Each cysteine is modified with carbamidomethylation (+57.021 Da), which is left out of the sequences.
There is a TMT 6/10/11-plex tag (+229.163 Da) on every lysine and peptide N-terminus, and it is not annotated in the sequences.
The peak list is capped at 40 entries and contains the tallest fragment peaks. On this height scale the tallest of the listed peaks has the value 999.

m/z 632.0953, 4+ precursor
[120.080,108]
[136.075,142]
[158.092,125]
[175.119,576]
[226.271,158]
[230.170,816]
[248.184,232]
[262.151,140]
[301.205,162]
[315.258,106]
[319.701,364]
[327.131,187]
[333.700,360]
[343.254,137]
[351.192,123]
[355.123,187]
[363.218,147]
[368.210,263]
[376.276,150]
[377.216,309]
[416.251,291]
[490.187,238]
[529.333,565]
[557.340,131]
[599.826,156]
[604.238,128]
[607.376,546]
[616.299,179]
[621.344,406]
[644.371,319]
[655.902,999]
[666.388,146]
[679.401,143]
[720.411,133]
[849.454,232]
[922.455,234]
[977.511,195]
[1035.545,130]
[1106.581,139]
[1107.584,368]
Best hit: WLHSMTDDPPTTKPLTAR
Certainty: 90%
Modified residues: only the fixed ones
Molecular formula: C107[13C]8H183N27[15N]2O32S
Precursor error: +0.3 ppm
Bonds covered: 8 of 17
From protein: NADH dehydrogenase [ubiquinone] 1 alpha subcomplex subunit 12 (NDUFA12, Q9UI09)
Protein's organism: Homo sapiens
Neutral mass: 2524.352 Da
Explained peaks:
158.092: y1-NH3
175.119: y1
230.170: tag ion
333.700: b3 2+
368.210: b4-H2O 2+
377.216: b4 2+
416.251: b1
529.333: b2
557.340: y5
607.376: y9 2+
655.902: y10 2+
666.388: b3

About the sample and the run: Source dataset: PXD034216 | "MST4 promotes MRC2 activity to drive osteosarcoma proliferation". Biological source: Homo sapiens. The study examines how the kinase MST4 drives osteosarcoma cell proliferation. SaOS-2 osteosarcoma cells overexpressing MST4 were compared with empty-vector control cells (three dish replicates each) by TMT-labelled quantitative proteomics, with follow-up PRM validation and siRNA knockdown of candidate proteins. Conditions of this sample: strain: SaOS-2; material: osteosarcoma cells; tmt mix: MST4 overexpression and empty vector control, three replicates each. Proteolysis: trypsin. Instrument and fragmentation method: Orbitrap Fusion, HCD.